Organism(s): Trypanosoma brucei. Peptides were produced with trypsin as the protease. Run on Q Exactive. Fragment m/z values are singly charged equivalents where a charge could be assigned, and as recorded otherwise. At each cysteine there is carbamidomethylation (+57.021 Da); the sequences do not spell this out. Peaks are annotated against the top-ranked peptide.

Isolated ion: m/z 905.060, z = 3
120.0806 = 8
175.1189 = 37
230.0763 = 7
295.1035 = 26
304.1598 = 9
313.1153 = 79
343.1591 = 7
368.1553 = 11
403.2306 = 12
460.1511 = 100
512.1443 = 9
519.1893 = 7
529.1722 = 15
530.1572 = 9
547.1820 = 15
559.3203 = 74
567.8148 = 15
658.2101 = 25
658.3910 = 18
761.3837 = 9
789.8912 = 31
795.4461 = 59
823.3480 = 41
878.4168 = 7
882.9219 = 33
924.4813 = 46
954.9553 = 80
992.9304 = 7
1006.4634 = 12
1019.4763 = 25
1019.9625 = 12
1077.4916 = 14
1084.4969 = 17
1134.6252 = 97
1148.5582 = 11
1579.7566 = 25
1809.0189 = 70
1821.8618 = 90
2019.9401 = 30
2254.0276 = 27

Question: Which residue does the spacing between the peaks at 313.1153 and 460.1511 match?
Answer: Gap: 147.0358 | Match: methionine (M) with oxidation | Residue mass: 147.0354

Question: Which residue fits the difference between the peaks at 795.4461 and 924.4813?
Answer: The gap comes to 129.0352. The residue that fits is glutamate (E), residue mass 129.0426.

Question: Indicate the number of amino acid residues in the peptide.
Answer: It has 26 residues.

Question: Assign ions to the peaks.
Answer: 175.1189 (y1) | 304.1598 (y2) | 403.2306 (y3) | 559.3203 (y5) | 658.3910 (y6) | 795.4461 (y7) | 924.4813 (y8) | 1134.6252 (y10) | 567.8148 (y10^2+) | 761.3837 (y14^2+) | 789.8912 (y15^2+) | 882.9219 (y17^2+) | 1821.8618 (y18) | 954.9553 (y19^2+) | 1019.4763 (y20^2+) | 2254.0276 (y22) | 313.1153 (b3) | 460.1511 (b4) | 547.1820 (b5) | 2019.9401 (y20-18) | 295.1035 (b3-18) | 529.1722 (b5-18) | 530.1572 (b5-17) | 658.2101 (b6-18) | 519.1893 (a5) | 230.0763 (int GGD)

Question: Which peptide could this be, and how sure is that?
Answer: [-17.0265]-QSNM[+15.9949]SEESGGEGGDTNPLEHVGVVER
Confidence in the match: 99%
Lower-ranked matches: nothing close

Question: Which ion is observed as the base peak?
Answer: The signal at m/z 460.1511 corresponds to b4, namely the first 4 residues (QSNM), charge 1+.

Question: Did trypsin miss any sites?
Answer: Zero missed sites.

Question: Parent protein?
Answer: Sodium stibogluconate resistance protein (Tb07.27E10.660, Q57ZF5), residues 168 to 193.